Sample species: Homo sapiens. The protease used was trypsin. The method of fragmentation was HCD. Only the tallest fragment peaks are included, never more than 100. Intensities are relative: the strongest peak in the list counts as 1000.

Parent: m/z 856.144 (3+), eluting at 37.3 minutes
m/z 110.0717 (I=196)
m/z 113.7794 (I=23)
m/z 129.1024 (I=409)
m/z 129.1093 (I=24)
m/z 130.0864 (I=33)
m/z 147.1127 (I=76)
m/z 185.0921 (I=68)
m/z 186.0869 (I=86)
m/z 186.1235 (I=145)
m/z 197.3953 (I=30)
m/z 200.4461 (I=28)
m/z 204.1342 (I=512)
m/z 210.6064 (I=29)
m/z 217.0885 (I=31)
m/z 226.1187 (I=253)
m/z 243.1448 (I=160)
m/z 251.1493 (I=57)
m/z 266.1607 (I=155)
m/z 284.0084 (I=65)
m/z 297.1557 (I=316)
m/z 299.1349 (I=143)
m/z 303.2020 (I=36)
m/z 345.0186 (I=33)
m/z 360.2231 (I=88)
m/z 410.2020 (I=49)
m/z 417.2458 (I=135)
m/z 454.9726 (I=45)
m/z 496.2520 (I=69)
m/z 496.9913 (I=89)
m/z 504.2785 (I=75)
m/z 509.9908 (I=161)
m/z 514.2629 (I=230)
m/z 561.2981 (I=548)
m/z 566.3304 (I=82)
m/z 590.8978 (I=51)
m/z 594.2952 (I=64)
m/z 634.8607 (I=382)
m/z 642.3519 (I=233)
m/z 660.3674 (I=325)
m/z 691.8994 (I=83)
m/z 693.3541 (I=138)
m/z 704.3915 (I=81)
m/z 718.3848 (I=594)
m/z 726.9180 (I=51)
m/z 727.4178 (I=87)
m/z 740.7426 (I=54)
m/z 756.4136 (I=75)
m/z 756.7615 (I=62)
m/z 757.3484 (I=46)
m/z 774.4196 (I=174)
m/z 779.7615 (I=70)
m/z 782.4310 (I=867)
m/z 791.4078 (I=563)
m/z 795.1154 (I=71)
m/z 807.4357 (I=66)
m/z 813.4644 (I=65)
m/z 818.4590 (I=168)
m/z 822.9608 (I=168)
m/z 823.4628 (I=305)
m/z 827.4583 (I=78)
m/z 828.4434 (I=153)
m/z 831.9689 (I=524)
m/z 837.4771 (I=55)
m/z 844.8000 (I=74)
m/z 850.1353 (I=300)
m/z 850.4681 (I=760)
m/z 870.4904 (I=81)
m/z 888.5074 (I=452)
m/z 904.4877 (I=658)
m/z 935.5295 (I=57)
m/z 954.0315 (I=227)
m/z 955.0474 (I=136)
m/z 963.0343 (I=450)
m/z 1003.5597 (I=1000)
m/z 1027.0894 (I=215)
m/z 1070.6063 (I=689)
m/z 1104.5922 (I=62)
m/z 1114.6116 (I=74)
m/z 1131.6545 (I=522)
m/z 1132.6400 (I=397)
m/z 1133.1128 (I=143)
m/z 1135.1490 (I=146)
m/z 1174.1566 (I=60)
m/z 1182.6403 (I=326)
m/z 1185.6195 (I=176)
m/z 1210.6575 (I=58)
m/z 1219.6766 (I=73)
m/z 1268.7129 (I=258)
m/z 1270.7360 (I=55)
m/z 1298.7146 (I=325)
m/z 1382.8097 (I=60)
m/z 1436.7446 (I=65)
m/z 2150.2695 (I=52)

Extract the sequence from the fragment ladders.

The precursor appears at m/z 856.144 with charge 3+; its neutral mass is 2565.410 Da.

From a start of water plus a proton (19.018), the y ions read from the C-terminal end:
y1 147.1127: +128.0949 = K
y2 204.1342: +57.0215 = G
y3 303.2020: +99.0678 = V
y4 360.2231: +57.0211 = G
y5 417.2458: +57.0227 = G
y6 504.2785: +87.0327 = S
y7 561.2981: +57.0196 = G
y8 660.3674: +99.0693 = V
y9 791.4078: +131.0404 = M
y10 904.4877: +113.0799 = L/I
y11 1003.5597: +99.0720 = V
y12 1131.6545: +128.0948 = K
y13 1268.7129: +137.0584 = H
Difference between MH+ and the last y ion: 1297.70 = a stretch that the mass alone does not identify

The b series is read from the N-terminus and starts from a proton (1.007):
b2 185.0921: +184.0848 = possibly P + S (order not shown)
b3 299.1349: +114.0428 = N
b5 514.2629: +215.1280 = possibly K + S (order not shown)
b6 642.3519: +128.0890 = K
b 1185.6195: +543.2676 = a stretch that the mass alone does not identify
b 1298.7146: +113.0951 = L/I

The steps fix [gap 184.0848]N[gap 215.1280]K[gap 543.2676]LHKVLMVGSGGVGK, where a mass stands for residues that they leave open. L is written for L/I.

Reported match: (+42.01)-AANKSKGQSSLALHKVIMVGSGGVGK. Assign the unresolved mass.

Gap 184.0848 -> (+42.01)-AA (184.085)
Gap 215.1280 -> KS (215.127)
Gap 543.2676 -> GQSSLA (543.265)
The whole peptide comes to 2565.406 Da, against 2565.410 measured.

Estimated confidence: 0.99
Peak identities: {"110.0717": "immonium H", "129.1024": "y1-H2O", "130.0864": "y1-NH3", "147.1127": "y1", "185.0921": "b2", "186.0869": "internal AN", "186.1235": "y2-H2O", "204.1342": "y2", "243.1448": "internal NK", "251.1493": "internal LH", "266.1607": "internal HK", "299.1349": "b3", "303.2020": "y3", "360.2231": "y4", "410.2020": "b4-NH3", "417.2458": "y5", "496.2520": "b5-H2O", "504.2785": "y6", "514.2629": "b5", "561.2981": "y7", "566.3304": "y12²⁺", "634.8607": "y13²⁺", "642.3519": "b6", "660.3674": "y8", "718.3848": "b14²⁺", "726.9180": "y15²⁺", "727.4178": "y15²⁺ M+1", "756.7615": "y23³⁺", "782.4310": "b15²⁺", "791.4078": "y9", "818.4590": "y17-NH3²⁺", "822.9608": "b16-H2O²⁺", "823.4628": "b16-H2O²⁺ M+1", "831.9689": "b16²⁺", "850.1353": "prec-H2O³⁺", "850.4681": "prec-NH3³⁺", "870.4904": "y18²⁺", "888.5074": "b17²⁺", "904.4877": "y10", "954.0315": "b18²⁺", "963.0343": "y20²⁺", "1003.5597": "y11", "1027.0894": "y21²⁺", "1070.6063": "y22²⁺", "1131.6545": "y12", "1185.6195": "b12", "1210.6575": "b25²⁺", "1268.7129": "y13", "1298.7146": "b13"}